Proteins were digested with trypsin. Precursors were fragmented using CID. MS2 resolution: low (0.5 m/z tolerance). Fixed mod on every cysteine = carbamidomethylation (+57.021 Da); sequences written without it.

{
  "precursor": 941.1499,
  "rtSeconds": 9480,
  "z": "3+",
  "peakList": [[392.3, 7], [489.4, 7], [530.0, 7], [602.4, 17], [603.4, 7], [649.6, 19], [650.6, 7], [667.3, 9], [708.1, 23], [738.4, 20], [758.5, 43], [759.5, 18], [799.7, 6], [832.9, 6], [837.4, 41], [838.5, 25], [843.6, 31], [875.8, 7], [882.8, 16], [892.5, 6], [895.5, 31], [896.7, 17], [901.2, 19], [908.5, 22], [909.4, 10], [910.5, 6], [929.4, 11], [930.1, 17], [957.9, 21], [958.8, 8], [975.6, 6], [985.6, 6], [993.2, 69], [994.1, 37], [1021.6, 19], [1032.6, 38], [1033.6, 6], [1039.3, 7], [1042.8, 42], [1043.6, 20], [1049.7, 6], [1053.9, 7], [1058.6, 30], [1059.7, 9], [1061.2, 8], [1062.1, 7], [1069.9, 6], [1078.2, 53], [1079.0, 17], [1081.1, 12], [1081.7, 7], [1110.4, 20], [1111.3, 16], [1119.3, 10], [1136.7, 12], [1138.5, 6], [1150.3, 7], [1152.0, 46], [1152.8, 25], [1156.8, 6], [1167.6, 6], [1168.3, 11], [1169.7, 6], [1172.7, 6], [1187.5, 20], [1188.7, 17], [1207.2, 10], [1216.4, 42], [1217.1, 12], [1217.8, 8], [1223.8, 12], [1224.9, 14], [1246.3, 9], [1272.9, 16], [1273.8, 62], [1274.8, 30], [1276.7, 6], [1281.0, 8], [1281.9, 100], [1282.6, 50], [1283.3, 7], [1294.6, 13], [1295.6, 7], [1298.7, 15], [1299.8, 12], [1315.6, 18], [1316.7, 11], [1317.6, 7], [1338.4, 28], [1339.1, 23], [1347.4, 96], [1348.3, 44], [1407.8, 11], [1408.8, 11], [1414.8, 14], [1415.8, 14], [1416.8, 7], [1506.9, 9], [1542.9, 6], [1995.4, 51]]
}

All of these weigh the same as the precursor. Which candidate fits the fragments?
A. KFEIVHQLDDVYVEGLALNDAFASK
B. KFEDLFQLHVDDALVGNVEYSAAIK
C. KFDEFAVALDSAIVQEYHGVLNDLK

Candidate C: KFDEFAVALDSAIVQEYHGVLNDLK.

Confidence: secure, 99%
Matched peaks: 489.4 [y4] | 602.4 [y5] | 758.5 [y7] | 895.5 [y8] | 1058.6 [y9] | 530.0 [y9++] | 1315.6 [y11] | 1414.8 [y12] | 708.1 [y12++] | 843.6 [y15++] | 901.2 [y16++] | 957.9 [y17++] | 993.2 [y18++] | 1042.8 [y19++] | 1078.2 [y20++] | 1152.0 [y21++] | 1216.4 [y22++] | 1273.8 [y23++] | 1347.4 [y24++] | 667.3 [b5] | 738.4 [b6] | 837.4 [b7] | 908.5 [b8] | 1021.6 [b9] | 1136.7 [b10] | 1294.6 [b12] | 1407.8 [b13] | 1506.9 [b14] | 882.8 [b16++] | 1032.6 [b18++] | 1061.2 [b19++] | 1167.6 [b21++] | 1281.9 [b23++] | 1169.7 [y10-H2O] | 1298.7 [y11-NH3] | 1207.2 [y22-H2O++] | 1276.7 [b12-H2O] | 1272.9 [b23-H2O++] | 1338.4 [b24++ or y24-H2O++] | 603.4 [y5 iso1] | 759.5 [y7 iso1] | 838.5 [b7 iso1] | 896.7 [y8 iso1] | 909.4 [b8 iso1] | 1059.7 [y9 iso1] | 1295.6 [b12 iso1] | 1299.8 [y11-NH3 iso1] | 1316.7 [y11 iso1] | 1408.8 [b13 iso1] | 1415.8 [y12 iso1]